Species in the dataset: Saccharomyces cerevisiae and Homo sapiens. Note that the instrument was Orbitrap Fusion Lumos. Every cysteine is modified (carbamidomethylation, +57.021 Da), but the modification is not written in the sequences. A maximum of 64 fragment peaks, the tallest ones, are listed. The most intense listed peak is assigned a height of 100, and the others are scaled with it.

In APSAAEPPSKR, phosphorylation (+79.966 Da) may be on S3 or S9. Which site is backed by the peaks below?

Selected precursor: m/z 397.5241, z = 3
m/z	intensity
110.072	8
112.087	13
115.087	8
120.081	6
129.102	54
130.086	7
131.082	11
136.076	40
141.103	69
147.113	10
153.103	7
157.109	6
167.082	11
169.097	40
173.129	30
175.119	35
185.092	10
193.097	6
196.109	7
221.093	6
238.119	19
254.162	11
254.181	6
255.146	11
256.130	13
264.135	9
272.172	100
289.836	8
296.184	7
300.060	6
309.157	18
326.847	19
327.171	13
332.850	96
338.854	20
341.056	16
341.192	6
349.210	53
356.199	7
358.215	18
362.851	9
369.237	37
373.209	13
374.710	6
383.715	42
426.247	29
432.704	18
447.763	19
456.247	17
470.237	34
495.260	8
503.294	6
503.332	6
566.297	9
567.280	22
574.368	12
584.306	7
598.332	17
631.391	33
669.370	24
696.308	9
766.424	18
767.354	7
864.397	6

The modification resides on S9; written in full, APSAAEPPS[+79.9663]KR. There is a fit between b3 at 256.130, b4 at 327.171 and y7^2 at 432.704 and S9, and none between b3 at 256.130, b4 at 327.171 and y7^2 at 432.704 and S3.

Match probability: 0.98
Marked peaks:
112.087,R-17 immonium
141.103,a2
157.109,y1-18
169.097,b2
175.119,y1
238.119,b3-18
256.130,b3
309.157,b4-18
327.171,b4
383.715,y7-98^2
432.704,y7^2
766.424,y7-98
864.397,y7